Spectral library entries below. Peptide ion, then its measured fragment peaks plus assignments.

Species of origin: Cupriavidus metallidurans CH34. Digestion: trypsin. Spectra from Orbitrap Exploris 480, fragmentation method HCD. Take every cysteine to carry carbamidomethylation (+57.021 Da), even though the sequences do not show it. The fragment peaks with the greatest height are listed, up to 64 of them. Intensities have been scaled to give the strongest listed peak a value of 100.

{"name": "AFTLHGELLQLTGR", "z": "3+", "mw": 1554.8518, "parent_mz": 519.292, "peaks": [
  {"mz": 153.102, "intensity": 8},
  {"mz": 157.133, "intensity": 8},
  {"mz": 158.093, "intensity": 17, "label": "y1-NH3"},
  {"mz": 166.087, "intensity": 12},
  {"mz": 169.097, "intensity": 7},
  {"mz": 171.112, "intensity": 21},
  {"mz": 173.128, "intensity": 25},
  {"mz": 175.119, "intensity": 54, "label": "y1"},
  {"mz": 183.113, "intensity": 14},
  {"mz": 187.144, "intensity": 16},
  {"mz": 191.118, "intensity": 38, "label": "a2"},
  {"mz": 197.127, "intensity": 10},
  {"mz": 201.103, "intensity": 8, "label": "b2-H2O"},
  {"mz": 201.124, "intensity": 24},
  {"mz": 212.103, "intensity": 14},
  {"mz": 215.115, "intensity": 11, "label": "y2-NH3"},
  {"mz": 219.113, "intensity": 8, "label": "b2"},
  {"mz": 232.141, "intensity": 15, "label": "y2"},
  {"mz": 242.149, "intensity": 7, "label": "int(LQ)"},
  {"mz": 251.151, "intensity": 6, "label": "int(LH)"},
  {"mz": 274.187, "intensity": 10},
  {"mz": 278.663, "intensity": 14, "label": "y5-H2O++"},
  {"mz": 283.141, "intensity": 14},
  {"mz": 316.163, "intensity": 10, "label": "y3-NH3"},
  {"mz": 320.160, "intensity": 6, "label": "b3"},
  {"mz": 324.131, "intensity": 12, "label": "int(HGE)"},
  {"mz": 333.189, "intensity": 47, "label": "y3"},
  {"mz": 334.137, "intensity": 15},
  {"mz": 345.226, "intensity": 14},
  {"mz": 352.198, "intensity": 7, "label": "int(TLH)"},
  {"mz": 375.237, "intensity": 10},
  {"mz": 402.248, "intensity": 8},
  {"mz": 411.229, "intensity": 7},
  {"mz": 429.244, "intensity": 7, "label": "y4-NH3"},
  {"mz": 437.217, "intensity": 12, "label": "int(LHGE)"},
  {"mz": 446.272, "intensity": 100, "label": "y4"},
  {"mz": 511.236, "intensity": 17},
  {"mz": 536.322, "intensity": 7},
  {"mz": 538.261, "intensity": 9},
  {"mz": 542.309, "intensity": 8, "label": "a5"},
  {"mz": 545.342, "intensity": 23},
  {"mz": 556.318, "intensity": 13, "label": "y5-H2O"},
  {"mz": 557.310, "intensity": 28, "label": "y5-NH3"},
  {"mz": 562.315, "intensity": 11, "label": "y10++"},
  {"mz": 565.312, "intensity": 10},
  {"mz": 570.303, "intensity": 11, "label": "b5"},
  {"mz": 574.330, "intensity": 63, "label": "y5"},
  {"mz": 582.279, "intensity": 8},
  {"mz": 610.304, "intensity": 8},
  {"mz": 627.329, "intensity": 8, "label": "b6"},
  {"mz": 646.331, "intensity": 6},
  {"mz": 652.365, "intensity": 7},
  {"mz": 676.383, "intensity": 33},
  {"mz": 687.415, "intensity": 11, "label": "y6"},
  {"mz": 690.360, "intensity": 28},
  {"mz": 728.357, "intensity": 7},
  {"mz": 756.371, "intensity": 41, "label": "b7"},
  {"mz": 800.493, "intensity": 8, "label": "y7"},
  {"mz": 804.437, "intensity": 15},
  {"mz": 837.428, "intensity": 13},
  {"mz": 869.449, "intensity": 30, "label": "b8"},
  {"mz": 929.522, "intensity": 7},
  {"mz": 982.524, "intensity": 9, "label": "b9"},
  {"mz": 986.560, "intensity": 22, "label": "y9"}
]}
Estimated probability: 0.99